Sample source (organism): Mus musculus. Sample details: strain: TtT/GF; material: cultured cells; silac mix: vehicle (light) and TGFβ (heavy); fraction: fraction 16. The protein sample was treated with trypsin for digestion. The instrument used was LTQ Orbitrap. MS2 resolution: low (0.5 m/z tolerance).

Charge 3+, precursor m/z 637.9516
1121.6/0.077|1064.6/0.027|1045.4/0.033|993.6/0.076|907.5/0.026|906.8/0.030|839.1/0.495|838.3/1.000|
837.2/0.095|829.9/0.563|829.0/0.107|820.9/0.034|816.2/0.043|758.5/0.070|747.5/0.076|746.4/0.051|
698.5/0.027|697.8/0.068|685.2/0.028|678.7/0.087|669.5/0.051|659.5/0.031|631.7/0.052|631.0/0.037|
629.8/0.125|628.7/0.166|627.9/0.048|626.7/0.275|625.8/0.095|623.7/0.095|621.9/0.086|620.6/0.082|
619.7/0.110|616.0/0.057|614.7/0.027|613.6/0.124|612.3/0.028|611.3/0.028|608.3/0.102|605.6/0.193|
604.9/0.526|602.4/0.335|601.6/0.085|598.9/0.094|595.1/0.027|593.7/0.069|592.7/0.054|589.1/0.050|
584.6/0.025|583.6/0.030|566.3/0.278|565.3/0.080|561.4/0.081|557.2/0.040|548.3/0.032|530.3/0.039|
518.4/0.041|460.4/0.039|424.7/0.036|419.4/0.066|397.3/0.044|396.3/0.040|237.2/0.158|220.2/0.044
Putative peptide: VHC[+57.0215]C[+57.0215]PHGASC[+57.0215]DLVHTR[+6.0201] (99%)
PTMs: carbamidomethylation on C3, carbamidomethylation on C4, carbamidomethylation on C10 and a heavy SILAC label on R16
Molecular formula: C70[13C]6H120N28O24S3
Matched intensity: 36%
Bond coverage: 10 of 15
Observed mass: 1910.833 Da
Residues whose order the peaks leave open: P5-H6, S9-C10, D11-L12, H14-R16
Marked peaks: 237.2 b2; 397.3 b3; 419.4 y3; 424.7 b7++; 460.4 b8++; 518.4 y4; 557.2 b4; 561.4 y10++; 604.9 y15+++; 678.7 y12++; 697.8 b12++; 746.4 y6; 747.5 b13++; 758.5 y13++; 838.3 y14++; 993.6 y8; 1064.6 y9; 1121.6 y10